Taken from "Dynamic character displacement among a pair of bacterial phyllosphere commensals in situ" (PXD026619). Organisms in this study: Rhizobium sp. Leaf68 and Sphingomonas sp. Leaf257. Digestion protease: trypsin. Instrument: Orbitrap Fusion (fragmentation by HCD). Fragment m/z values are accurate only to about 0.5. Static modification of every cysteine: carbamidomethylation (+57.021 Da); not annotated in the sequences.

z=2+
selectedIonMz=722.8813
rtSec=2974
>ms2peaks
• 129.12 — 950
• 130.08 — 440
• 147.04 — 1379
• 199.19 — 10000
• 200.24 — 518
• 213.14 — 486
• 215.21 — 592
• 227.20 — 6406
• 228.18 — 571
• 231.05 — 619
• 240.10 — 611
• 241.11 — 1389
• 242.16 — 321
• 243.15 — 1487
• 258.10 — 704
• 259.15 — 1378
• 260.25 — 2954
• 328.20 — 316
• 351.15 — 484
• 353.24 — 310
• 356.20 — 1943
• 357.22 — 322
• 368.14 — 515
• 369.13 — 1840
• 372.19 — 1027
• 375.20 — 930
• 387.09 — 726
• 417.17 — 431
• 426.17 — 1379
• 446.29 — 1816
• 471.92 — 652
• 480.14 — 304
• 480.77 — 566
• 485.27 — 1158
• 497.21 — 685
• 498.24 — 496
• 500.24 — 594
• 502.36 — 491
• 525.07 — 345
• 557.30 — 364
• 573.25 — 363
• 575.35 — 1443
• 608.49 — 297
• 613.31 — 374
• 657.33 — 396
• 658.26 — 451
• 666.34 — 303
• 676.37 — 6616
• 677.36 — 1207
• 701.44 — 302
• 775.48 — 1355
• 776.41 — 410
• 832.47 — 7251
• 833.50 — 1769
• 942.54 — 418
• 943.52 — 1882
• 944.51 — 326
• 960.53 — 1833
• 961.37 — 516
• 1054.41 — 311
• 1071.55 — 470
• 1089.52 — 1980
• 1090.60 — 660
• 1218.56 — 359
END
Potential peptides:
- LLEEQGVTEADLK (near certain, 99%)
Mods: none
Chemical formula: C62H105N15O24
Precursor error: +1.6 ppm
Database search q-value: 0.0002
Protein match: Pyruvate dehydrogenase E1 component subunit alpha (pdhA, A0A147J320)
Location: 298-310
Precursor neutral mass: 1443.748 Da
Stretches of unproven order: none
Fragment ions: 199.19 is a2 | 832.47 is y8 | 676.37 is y6 | 227.20 is b2 | 260.25 is y2 | 1089.52 is y10 | 356.20 is b3 | 943.52 is y9-NH3 | 960.53 is y9 | 446.29 is y4 | 833.50 is y8 13C | 243.15 is y2-NH3 | 575.35 is y5 | 147.04 is y1 | 775.48 is y7 | 677.36 is y6 13C | 485.27 is b4 | 129.12 is y1-H2O | 375.20 is y3 | 1090.60 is y10 13C | 480.77 is y9++ | 961.37 is y9 13C | 1071.55 is y10-H2O | 942.54 is y9-H2O | 776.41 is y7 13C | 613.31 is b5 | 557.30 is y5-H2O | 1218.56 is y11 | 944.51 is y9-NH3 13C | 328.20 is a3 | 666.34 is y12++